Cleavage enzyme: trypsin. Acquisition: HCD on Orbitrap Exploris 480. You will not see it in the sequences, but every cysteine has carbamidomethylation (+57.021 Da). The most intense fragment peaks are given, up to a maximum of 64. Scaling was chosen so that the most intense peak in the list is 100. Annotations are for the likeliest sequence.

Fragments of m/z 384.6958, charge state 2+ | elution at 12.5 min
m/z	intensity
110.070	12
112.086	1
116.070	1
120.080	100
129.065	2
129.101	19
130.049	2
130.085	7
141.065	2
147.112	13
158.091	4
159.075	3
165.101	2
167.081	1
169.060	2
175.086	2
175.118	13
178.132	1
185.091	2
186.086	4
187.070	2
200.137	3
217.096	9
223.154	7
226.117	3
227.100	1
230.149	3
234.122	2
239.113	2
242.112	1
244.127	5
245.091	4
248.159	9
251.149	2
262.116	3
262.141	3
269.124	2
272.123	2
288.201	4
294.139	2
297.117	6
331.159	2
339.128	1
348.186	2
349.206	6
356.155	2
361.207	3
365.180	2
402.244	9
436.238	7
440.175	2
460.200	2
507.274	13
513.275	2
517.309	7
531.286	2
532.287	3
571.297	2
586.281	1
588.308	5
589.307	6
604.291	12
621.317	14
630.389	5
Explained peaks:
120.080	imm F
129.101	y1-H2O
130.085	y1-NH3
141.065	int AS-H2O
147.112	y1
158.091	int NA-CO
159.075	int AS
186.086	int NA
230.149	y2-H2O
234.122	a2
245.091	b2-NH3
248.159	y2
262.116	b2
349.206	y3
436.238	y4
507.274	y5
604.291	y6-NH3
621.317	y6
Proposed peptide: FNASTTK (prob. 99%)
Modifications: none
Intensity explained: 60%
Neutral mass: 767.377 Da
Order not fixed by the main ion series: none